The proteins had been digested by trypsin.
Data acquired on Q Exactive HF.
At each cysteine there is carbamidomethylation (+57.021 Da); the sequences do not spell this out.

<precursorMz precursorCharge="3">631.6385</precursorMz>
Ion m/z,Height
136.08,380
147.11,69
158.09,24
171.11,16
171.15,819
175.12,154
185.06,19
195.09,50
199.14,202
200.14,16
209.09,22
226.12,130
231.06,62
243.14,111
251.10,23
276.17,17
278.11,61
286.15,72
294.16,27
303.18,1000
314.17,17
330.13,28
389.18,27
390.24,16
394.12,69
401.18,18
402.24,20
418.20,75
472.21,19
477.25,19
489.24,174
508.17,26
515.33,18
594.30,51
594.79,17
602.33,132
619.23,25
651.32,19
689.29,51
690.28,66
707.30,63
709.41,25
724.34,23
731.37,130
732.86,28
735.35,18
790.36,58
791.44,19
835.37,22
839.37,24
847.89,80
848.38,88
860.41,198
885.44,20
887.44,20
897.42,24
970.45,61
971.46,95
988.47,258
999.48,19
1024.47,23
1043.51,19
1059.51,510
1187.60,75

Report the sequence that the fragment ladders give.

In neutral form, the 3+ precursor at m/z 631.6385 has a mass of 1891.894 Da.

y series, C-terminal end first, starting from the mass of water plus a proton (19.018):
y1 175.12: +156.10 = R
y2 303.18: +128.06 = Q
y3 418.20: +115.02 = D
y4 489.24: +71.04 = A
y5 602.33: +113.09 = L/I
y6 731.37: +129.04 = E
y7 860.41: +129.04 = E
y8 988.47: +128.06 = Q
y9 1059.51: +71.04 = A
y10 1187.60: +128.09 = K
From the final y ion to the full peptide (MH+): 705.30 = an unassigned stretch

Series: b; read from: N-terminus; start: a proton (1.007):
b2 199.14: +198.13 = maybe V + V
b3 314.17: +115.03 = D

From b 314.17, y 1187.60 and the neutral mass: 392.14 = an unassigned stretch

So far the sequence reads [198.13 Da]D[392.14 Da]KAQEELADQR, with masses in place of the unread parts. Leu and Ile weigh the same, so both are written L.

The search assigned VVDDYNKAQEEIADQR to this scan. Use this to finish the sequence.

VV weighs 198.137, for the gap of 198.13.
DYN weighs 392.133, for the gap of 392.14.
The peptide's calculated mass is 1891.891 Da.

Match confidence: 99%
Fragment ions: Imm-Y 136.08; y1-NH3 158.09; a2 171.15; y1 175.12; b2 199.14; internal DD 231.06; internal NK 243.14; internal YN 278.11; y2-NH3 286.15; y2 303.18; b3 314.17; internal VDD 330.13; internal DDY 394.12; y3-NH3 401.18; y3 418.20; y4-NH3 472.21; internal YNKA 477.25; y4 489.24; internal DDYN 508.17; y10^2+ 594.30; y5 602.33; y11^2+ 651.32; y12-NH3^2+ 724.34; y6 731.37; y12^2+ 732.86; y13^2+ 790.36; y14-NH3^2+ 839.37; y14^2+ 847.89; y7 860.41; y15^2+ 897.42; y8-H2O 970.45; y8 988.47; y9 1059.51; y10 1187.60